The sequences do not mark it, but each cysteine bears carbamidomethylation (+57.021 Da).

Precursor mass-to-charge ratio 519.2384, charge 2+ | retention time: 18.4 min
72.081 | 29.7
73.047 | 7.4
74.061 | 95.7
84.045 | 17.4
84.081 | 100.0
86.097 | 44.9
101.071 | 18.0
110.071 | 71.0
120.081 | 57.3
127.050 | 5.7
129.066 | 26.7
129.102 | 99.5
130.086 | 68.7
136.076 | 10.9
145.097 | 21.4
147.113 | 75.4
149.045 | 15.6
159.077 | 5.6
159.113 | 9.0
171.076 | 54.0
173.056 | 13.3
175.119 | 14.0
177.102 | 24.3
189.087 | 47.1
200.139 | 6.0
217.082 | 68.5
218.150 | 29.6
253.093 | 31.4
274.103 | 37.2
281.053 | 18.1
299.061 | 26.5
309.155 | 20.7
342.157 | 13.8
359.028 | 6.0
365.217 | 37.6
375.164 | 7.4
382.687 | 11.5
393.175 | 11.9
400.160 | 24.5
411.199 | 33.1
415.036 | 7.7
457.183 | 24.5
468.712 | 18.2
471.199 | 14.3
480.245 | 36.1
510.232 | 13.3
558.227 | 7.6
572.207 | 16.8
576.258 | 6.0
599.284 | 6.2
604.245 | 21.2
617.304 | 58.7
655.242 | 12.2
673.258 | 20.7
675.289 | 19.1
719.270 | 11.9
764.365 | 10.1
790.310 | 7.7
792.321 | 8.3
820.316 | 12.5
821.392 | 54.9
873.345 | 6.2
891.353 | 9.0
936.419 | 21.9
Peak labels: 84.081 is K-NH3 immonium | 129.102 is y1-H2O+ | 74.061 is a1+ | 147.113 is y1+ | 110.071 is H immonium | 130.086 is y1-NH3+ | 217.082 is b2+ | 617.304 is y5+ | 120.081 is F immonium | 821.392 is y7+ | 189.087 is a2+ | 365.217 is y3+ | 274.103 is b3+ | 480.245 is y4+ | 411.199 is y7++ | 253.093 is int HD | 218.150 is y2+ | 400.160 is int FHD | 457.183 is int DGFH | 936.419 is y8+ | 309.155 is y5++ | 673.258 is b6+ | 468.712 is y8++ | 471.199 is int HDFA | 342.157 is int GFH | 510.232 is p-H2O++ | 173.056 is int DG | 820.316 is b7+ | 655.242 is b6-H2O+ | 382.687 is y6++ | 764.365 is y6+ | 891.353 is b8+ | 558.227 is b5+ | 873.345 is b8-H2O+ | 200.139 is y2-H2O+
Putative peptide: TDGFHDFAK
Certainty: 99%
PTMs: none; Monoisotopic mass: 1036.4614 Da; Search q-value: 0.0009; Residues the ladder does not order: none

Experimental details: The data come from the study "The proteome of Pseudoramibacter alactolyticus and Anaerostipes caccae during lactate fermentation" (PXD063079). The study covers Anaerostipes caccae and Pseudoramibacter alactolyticus. Sample details: material: cells; time: mid-exponential phase. The peptides come from proteins digested with trypsin. The measurements used Q Exactive as the mass spectrometer and HCD for fragmentation.